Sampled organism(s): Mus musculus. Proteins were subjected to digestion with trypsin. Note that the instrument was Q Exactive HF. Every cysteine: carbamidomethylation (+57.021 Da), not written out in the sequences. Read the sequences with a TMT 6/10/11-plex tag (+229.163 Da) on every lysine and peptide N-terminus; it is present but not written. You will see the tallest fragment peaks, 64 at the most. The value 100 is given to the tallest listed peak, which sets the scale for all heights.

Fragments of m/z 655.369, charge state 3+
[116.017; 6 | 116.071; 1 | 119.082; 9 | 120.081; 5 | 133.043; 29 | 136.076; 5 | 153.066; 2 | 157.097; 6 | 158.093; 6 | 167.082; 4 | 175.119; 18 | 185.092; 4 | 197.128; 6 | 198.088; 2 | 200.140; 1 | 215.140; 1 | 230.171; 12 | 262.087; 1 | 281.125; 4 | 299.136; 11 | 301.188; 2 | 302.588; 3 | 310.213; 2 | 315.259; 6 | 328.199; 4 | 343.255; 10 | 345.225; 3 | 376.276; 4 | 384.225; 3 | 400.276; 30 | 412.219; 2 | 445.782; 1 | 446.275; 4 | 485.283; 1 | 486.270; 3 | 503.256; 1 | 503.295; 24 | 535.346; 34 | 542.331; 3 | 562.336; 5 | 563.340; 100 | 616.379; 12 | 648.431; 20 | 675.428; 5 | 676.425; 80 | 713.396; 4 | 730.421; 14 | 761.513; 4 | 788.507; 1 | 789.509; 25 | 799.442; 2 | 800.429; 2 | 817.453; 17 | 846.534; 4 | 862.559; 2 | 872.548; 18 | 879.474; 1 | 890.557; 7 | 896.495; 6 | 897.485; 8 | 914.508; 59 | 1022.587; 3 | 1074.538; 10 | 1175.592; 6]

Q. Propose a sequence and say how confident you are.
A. LGYILTCPSNLGTGLR (99%)

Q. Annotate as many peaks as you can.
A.
- 133.043: C(cam) immonium
- 136.076: Y immonium
- 157.097: PS-CO internal
- 158.093: y1-NH3
- 167.082: PS-H2O internal
- 175.119: y1
- 185.092: PS internal
- 197.128: LT-H2O internal
- 215.140: LT internal
- 230.171: tag ion
- 262.087: TC internal
- 281.125: PSN-H2O internal
- 299.136: PSN internal
- 315.259: a1
- 328.199: y3-NH3
- 343.255: b1
- 345.225: y3
- 400.276: b2
- 412.219: PSNL internal
- 446.275: y4
- 485.283: y5-H2O
- 486.270: y5-NH3
- 503.295: y5
- 535.346: a3
- 563.340: b3
- 616.379: y6
- 648.431: a4
- 676.425: b4
- 713.396: y7-NH3
- 730.421: y7
- 761.513: a5
- 789.509: b5
- 799.442: y8-H2O
- 800.429: y8-NH3
- 817.453: y8
- 862.559: a6
- 872.548: b6-H2O
- 890.557: b6
- 896.495: y9-H2O
- 897.485: y9-NH3
- 914.508: y9
- 1074.538: y10
- 1175.592: y11

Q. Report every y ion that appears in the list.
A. y1, y3, y4, y5, y6, y7, y8, y9, y10 and y11.